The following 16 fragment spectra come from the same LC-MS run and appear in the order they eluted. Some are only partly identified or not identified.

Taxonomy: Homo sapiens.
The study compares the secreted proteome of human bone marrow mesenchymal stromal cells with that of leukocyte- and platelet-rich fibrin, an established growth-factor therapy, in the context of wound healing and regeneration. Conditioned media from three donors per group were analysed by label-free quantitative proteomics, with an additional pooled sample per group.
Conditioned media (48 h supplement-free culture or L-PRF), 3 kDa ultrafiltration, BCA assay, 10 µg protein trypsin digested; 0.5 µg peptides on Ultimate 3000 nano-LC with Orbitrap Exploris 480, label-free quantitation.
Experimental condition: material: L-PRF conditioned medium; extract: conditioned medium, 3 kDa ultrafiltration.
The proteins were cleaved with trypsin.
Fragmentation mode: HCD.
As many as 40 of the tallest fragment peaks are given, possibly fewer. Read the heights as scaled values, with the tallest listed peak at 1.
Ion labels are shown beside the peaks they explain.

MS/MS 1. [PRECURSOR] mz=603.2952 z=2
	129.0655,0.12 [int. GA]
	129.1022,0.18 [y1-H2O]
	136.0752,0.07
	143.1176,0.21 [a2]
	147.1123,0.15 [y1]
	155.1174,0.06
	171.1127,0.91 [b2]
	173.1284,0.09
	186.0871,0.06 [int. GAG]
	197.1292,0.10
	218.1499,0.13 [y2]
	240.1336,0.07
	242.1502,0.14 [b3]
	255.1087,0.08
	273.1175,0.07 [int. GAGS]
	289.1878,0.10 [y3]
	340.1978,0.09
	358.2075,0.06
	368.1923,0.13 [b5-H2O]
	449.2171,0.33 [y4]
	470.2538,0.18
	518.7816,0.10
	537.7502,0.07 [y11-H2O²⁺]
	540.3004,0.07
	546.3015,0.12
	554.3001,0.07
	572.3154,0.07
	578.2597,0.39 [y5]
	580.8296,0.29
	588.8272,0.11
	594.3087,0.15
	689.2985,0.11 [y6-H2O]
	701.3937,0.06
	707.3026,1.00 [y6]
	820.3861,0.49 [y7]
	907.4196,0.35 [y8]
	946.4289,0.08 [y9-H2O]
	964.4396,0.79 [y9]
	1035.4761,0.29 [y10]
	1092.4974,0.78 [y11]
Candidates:
1) LGAGSIEEC[+57.0215]AAK (99%)
Calculated monoisotopic mass: 1204.5758 Da | From protein: Plasminogen (PLG, P00747) | Organism: Homo sapiens | Neutral mass: 1204.576 Da

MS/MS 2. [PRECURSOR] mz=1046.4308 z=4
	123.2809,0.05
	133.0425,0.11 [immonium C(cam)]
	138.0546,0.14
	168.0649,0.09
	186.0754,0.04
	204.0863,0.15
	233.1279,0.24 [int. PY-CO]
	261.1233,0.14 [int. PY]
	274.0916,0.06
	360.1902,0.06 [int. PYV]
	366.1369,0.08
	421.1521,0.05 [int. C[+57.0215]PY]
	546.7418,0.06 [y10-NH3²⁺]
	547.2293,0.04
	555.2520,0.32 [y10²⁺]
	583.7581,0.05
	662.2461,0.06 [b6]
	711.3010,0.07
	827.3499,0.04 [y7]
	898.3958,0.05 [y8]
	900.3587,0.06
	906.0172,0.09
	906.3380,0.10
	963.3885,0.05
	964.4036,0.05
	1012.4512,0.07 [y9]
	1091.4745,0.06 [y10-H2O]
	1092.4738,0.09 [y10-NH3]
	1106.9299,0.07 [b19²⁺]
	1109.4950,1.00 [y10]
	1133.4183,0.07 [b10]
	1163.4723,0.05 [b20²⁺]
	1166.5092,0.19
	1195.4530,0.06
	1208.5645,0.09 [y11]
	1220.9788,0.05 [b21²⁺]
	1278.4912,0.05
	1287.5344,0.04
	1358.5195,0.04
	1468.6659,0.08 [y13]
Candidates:
1) IGDTC[+57.0215]DNNQDIDEDGH[+57.0215]QNNLDNC[+57.0215]PYVPNANQADHDK (25%)
2) IGDTC[+57.0215]DNNQDIDE[+57.0215]DGHQNNLDNC[+57.0215]PYVPNANQADHDK (5%)
Same sequence; the site is what is uncertain.
Neutral mass: 4181.694 Da

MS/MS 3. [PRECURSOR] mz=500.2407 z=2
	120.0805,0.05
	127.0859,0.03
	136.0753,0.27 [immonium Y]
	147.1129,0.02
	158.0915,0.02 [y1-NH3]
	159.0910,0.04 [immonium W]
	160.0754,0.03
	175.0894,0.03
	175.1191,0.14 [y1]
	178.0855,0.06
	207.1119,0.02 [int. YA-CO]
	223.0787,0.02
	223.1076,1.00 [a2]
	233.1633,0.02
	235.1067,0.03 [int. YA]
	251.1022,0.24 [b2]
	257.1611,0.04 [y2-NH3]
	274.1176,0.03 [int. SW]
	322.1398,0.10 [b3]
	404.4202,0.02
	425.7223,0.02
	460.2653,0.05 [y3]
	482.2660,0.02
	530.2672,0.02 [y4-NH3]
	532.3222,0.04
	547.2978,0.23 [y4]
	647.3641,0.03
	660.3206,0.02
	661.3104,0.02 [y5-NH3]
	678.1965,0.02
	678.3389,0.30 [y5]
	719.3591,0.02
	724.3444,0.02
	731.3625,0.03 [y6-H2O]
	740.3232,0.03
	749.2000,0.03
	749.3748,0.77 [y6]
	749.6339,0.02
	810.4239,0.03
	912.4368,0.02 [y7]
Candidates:
1) SYAMSWVR (99%)
Calculated monoisotopic mass: 998.4644 Da | From protein: Immunoglobulin heavy variable 3-23 (IGHV3-23, P01764) | Organism: Homo sapiens | Neutral mass: 998.467 Da

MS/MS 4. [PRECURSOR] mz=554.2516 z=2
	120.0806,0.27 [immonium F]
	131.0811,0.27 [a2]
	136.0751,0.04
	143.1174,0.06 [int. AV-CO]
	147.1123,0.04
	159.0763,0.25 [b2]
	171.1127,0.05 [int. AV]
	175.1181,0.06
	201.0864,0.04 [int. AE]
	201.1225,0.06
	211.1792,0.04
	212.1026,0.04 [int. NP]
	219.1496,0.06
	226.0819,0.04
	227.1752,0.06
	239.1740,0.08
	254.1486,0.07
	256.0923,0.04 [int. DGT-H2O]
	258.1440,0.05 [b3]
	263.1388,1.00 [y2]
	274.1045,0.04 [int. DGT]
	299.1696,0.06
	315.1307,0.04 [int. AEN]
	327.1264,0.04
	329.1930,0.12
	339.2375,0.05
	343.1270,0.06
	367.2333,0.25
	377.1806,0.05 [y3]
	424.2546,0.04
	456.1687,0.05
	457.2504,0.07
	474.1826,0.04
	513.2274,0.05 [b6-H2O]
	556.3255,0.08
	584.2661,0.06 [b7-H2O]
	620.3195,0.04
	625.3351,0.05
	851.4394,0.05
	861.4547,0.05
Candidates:
1) SAVDGTAENPF (60%)
Neutral mass: 1106.489 Da

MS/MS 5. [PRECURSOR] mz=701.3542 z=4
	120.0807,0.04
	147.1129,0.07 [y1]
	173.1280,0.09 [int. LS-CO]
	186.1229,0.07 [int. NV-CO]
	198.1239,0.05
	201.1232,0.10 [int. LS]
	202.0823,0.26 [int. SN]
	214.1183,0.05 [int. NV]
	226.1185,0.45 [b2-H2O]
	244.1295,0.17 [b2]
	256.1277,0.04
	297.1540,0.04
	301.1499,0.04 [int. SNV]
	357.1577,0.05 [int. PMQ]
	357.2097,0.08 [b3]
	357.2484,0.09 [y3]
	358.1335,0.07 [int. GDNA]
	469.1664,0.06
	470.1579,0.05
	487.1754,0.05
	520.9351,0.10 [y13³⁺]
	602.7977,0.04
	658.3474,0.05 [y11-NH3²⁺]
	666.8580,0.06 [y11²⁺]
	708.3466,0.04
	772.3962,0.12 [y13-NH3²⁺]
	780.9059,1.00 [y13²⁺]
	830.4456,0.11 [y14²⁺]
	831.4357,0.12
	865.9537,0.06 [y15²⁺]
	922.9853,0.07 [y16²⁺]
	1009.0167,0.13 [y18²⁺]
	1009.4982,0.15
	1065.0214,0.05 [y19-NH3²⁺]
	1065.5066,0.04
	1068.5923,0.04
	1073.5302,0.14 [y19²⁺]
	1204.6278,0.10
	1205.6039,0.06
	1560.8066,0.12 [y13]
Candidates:
1) [+43.0058]-SLLSNVEGDNAVPMQHNNRPTQPLK (40%)
Neutral mass: 2801.388 Da

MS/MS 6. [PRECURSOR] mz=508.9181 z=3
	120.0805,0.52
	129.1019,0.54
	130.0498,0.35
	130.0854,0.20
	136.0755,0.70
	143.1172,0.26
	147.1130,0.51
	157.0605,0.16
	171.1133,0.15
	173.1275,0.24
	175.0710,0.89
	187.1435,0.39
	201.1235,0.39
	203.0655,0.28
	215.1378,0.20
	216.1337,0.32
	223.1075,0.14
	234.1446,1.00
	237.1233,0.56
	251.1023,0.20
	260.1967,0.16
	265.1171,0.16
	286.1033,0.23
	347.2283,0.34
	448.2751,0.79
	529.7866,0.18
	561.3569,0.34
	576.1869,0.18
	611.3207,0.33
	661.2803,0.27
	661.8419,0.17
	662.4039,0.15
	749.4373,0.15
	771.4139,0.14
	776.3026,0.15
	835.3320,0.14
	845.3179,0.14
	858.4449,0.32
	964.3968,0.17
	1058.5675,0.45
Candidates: no confident match
Neutral mass: 1523.732 Da

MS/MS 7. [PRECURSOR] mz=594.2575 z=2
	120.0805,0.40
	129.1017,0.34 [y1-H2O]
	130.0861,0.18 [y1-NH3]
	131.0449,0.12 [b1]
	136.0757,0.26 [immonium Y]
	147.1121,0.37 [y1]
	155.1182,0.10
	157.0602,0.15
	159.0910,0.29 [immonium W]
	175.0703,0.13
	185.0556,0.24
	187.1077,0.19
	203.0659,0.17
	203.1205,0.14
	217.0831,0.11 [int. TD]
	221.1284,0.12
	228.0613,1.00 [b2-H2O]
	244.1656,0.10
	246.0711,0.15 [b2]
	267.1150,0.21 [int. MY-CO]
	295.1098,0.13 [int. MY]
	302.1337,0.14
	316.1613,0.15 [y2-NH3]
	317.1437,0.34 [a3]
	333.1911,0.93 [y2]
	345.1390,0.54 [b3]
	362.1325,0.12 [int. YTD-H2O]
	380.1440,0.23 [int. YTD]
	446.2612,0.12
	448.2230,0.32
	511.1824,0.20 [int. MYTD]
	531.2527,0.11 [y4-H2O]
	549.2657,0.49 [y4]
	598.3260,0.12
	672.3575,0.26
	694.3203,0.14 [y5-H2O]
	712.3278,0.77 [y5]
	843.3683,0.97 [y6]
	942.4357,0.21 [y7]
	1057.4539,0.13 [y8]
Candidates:
1) [+43.0058]-SDVMYTDWK (90%)
Calculated monoisotopic mass: 1186.4965 Da | From protein: Alpha-1-acid glycoprotein 2 (ORM2, P19652) | Organism: Homo sapiens | Neutral mass: 1186.500 Da

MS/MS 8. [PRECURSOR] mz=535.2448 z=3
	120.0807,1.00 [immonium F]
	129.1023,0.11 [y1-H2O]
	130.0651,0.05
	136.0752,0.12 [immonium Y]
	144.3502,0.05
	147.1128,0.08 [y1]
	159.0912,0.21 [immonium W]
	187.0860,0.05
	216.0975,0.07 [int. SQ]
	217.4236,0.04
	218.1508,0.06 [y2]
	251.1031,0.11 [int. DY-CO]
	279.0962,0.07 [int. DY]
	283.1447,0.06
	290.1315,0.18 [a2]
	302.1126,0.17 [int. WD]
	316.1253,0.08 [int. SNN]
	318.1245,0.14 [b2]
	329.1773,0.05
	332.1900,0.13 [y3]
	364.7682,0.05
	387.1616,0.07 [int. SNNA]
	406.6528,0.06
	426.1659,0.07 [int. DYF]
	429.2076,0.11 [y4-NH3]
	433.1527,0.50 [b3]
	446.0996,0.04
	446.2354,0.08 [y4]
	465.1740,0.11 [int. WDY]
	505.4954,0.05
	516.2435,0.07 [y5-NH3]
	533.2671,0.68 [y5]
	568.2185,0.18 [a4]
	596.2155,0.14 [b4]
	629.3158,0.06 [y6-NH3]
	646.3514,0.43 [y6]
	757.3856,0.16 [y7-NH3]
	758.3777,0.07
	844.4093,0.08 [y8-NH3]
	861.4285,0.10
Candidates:
1) MWDYFSQLSNNAK (99%)
Calculated monoisotopic mass: 1602.7137 Da | From protein: Apolipoprotein A-IV (APOA4, P06727) | Organism: Homo sapiens | Neutral mass: 1602.713 Da

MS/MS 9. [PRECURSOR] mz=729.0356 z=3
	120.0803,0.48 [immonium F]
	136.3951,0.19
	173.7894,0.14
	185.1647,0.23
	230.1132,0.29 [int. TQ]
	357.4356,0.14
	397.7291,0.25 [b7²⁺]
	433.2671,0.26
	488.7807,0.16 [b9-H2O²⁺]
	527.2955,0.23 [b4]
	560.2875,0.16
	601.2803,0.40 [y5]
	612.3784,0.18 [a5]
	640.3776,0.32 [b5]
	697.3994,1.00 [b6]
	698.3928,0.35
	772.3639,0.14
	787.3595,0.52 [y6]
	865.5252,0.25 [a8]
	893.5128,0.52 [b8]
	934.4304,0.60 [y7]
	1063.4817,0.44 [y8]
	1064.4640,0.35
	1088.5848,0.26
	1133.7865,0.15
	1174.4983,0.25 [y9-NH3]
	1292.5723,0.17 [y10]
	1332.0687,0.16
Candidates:
1) LREQLGPVTQEFWDN[-17.0265]LEK (70%)
Neutral mass: 2184.085 Da

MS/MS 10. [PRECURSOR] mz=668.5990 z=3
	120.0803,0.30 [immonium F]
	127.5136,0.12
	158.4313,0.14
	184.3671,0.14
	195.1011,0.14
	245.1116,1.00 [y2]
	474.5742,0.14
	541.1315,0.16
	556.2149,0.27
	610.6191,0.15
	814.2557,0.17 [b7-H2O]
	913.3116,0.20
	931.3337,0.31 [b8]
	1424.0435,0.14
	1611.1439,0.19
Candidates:
1) DDFDHDSVPDIDDIC[+57.0215]PE (60%)
Neutral mass: 2002.775 Da

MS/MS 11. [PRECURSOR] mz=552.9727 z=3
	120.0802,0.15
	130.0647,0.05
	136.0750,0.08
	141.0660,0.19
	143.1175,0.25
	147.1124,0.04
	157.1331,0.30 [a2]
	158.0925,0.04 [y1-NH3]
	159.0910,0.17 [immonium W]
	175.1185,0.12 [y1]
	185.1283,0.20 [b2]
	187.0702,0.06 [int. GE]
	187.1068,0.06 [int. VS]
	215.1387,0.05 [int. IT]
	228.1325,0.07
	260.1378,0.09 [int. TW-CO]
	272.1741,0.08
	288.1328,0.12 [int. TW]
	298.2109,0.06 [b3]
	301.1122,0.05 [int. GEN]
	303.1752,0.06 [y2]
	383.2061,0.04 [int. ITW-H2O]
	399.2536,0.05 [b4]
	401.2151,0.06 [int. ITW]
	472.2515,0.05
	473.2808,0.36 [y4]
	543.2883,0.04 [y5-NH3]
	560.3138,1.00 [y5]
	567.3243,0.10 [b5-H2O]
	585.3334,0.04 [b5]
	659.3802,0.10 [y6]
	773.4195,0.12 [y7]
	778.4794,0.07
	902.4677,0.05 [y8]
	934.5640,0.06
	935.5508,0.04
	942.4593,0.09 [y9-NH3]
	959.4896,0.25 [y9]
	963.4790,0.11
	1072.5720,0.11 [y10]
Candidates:
1) ALITWIGENVSGLQR (99%)
Calculated monoisotopic mass: 1655.8995 Da | From protein: Coactosin-like protein (COTL1, Q14019) | Organism: Homo sapiens | Neutral mass: 1655.896 Da

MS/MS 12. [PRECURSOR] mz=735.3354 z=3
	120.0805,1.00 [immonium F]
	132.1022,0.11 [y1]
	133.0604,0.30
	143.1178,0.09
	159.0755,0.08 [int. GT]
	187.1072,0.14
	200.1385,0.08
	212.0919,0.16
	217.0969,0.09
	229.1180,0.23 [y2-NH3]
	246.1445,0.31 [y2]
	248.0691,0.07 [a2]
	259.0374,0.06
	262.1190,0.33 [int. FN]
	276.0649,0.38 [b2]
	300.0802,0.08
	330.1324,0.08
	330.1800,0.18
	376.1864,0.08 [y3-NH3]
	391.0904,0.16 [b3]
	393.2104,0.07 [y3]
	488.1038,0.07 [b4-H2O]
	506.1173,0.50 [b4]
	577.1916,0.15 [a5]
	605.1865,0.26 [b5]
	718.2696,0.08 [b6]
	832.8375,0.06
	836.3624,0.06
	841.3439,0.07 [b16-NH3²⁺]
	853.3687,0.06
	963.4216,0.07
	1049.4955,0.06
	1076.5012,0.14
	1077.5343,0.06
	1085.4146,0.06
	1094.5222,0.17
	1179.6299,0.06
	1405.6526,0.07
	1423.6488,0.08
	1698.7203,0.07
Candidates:
1) DC[+57.0215]DDVLQTHPSGTQSGIFNI (90%)
Calculated monoisotopic mass: 2202.9852 Da | From protein: Fibrinogen alpha chain (FGA, P02671) | Organism: Homo sapiens | Neutral mass: 2202.984 Da

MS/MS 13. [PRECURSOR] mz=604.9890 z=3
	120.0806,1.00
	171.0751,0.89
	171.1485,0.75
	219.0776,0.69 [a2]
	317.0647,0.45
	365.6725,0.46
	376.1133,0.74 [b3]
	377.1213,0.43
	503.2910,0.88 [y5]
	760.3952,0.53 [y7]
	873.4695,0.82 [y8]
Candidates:
1) DMEILQPLLEQGASLR (90%)
Calculated monoisotopic mass: 1811.9451 Da | From protein: Multimerin-1 (MMRN1, Q13201) | Organism: Homo sapiens | Neutral mass: 1811.945 Da

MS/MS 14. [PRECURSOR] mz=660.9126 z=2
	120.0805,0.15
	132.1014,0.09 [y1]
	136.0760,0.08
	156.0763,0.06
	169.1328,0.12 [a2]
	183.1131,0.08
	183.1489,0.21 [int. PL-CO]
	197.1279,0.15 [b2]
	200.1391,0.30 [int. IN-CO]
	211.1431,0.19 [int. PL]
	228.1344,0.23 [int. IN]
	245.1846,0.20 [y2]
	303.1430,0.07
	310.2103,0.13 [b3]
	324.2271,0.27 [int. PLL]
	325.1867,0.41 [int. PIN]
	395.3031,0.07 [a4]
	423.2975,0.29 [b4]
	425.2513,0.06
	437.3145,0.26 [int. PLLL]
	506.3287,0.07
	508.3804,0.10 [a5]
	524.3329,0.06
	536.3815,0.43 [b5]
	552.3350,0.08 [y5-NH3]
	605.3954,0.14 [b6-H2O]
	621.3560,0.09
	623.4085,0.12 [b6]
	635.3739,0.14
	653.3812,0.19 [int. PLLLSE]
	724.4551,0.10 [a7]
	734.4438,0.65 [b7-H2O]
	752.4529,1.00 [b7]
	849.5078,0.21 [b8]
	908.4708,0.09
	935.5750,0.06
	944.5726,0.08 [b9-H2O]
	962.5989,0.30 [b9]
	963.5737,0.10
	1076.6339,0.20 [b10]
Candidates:
1) VPLLLSEPINII (90%)
2) PVLLLSEPINII (10%)
These differ by one swap of neighbours.
Calculated monoisotopic mass: 1319.8064 Da | From protein: Apolipoprotein B-100 (APOB, P04114) | Organism: Homo sapiens | Neutral mass: 1319.811 Da

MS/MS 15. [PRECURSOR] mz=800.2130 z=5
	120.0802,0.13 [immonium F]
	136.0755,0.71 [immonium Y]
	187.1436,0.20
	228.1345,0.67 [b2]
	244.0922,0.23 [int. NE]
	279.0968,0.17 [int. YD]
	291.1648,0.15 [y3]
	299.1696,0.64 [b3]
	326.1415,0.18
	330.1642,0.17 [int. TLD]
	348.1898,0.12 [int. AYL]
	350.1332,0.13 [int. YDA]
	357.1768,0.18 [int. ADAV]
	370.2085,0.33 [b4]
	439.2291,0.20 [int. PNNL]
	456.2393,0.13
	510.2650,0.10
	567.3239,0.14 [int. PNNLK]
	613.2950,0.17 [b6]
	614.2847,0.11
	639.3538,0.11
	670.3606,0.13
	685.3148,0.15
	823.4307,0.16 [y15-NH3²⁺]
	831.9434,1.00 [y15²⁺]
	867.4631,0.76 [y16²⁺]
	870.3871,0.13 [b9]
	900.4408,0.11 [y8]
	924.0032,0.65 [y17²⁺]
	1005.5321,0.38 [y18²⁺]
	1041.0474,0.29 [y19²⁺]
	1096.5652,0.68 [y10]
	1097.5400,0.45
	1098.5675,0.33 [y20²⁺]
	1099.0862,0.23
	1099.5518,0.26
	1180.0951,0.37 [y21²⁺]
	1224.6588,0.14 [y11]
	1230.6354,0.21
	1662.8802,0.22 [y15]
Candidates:
1) [+43.0058]-AIAANEADAVTLDAGLVYDAYLAPNNLKPVVAEFYGSK (40%)
Neutral mass: 3996.029 Da

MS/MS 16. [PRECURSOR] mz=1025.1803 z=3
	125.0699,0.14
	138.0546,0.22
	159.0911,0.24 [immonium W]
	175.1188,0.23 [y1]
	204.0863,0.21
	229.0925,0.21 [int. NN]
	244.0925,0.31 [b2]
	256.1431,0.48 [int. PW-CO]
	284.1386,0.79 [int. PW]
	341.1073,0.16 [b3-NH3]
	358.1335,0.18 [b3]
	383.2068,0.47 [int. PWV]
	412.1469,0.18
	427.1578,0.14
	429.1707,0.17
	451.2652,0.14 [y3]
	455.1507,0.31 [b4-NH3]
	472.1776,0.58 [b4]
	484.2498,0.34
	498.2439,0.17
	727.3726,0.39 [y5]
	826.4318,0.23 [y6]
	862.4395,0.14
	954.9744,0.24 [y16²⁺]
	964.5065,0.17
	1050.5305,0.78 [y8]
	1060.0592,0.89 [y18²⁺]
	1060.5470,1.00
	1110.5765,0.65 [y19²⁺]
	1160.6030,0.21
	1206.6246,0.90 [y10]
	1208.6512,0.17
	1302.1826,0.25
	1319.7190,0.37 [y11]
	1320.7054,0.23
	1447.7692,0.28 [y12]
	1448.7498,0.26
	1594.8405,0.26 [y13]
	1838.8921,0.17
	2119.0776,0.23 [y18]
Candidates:
1) [+43.0058]-AENNPWVTPIADQFQLGVSHVFEYIR (75%)
Neutral mass: 3072.519 Da